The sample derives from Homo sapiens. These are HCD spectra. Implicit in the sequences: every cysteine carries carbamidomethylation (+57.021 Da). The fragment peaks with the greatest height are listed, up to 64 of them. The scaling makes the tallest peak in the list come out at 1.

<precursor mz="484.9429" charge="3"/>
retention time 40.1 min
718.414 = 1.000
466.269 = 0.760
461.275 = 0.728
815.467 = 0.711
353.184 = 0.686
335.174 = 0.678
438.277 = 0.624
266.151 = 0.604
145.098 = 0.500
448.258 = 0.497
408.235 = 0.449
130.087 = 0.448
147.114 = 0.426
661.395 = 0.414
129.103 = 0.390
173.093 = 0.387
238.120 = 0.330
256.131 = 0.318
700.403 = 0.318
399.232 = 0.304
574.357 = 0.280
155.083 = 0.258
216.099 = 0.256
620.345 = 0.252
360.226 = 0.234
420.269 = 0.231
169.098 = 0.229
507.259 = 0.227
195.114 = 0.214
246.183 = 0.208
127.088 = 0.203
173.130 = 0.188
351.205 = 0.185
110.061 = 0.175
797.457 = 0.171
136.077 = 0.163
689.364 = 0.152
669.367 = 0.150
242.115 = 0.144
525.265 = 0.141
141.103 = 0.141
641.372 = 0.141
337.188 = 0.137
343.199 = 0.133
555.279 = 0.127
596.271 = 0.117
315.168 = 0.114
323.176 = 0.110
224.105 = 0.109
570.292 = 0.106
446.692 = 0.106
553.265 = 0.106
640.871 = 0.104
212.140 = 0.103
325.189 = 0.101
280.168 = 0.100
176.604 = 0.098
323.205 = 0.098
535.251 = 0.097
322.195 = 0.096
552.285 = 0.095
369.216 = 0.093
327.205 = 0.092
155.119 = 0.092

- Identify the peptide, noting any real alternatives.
  ATPPASLPGSLTNVK
Match probability: 99%

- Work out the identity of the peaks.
  129.103 = y1-H2O, 130.087 = y1-NH3, 141.103 = int PA-CO, 145.098 = a2, 147.114 = y1, 155.083 = b2-H2O, 169.098 = int PA, 173.093 = b2, 195.114 = int PP, 216.099 = int TN, 224.105 = int PGS-H2O, 238.120 = int PAS-H2O, 242.115 = int PGS, 246.183 = y2, 256.131 = int PAS, 266.151 = int PPA, 315.168 = int TNV, 322.195 = y6-H2O++, 343.199 = y3-NH3, 353.184 = int PPAS, 360.226 = y3, 369.216 = int PASL, 399.232 = y8-H2O++, 408.235 = y8++, 461.275 = y4, 466.269 = int PPASL, 507.259 = b6-H2O, 525.265 = b6, 570.292 = int PGSLTN, 574.357 = y5, 620.345 = b7-H2O, 640.871 = y13++, 641.372 = y13++ M+1, 661.395 = y6, 700.403 = y7-H2O, 718.414 = y7, 797.457 = y8-H2O, 815.467 = y8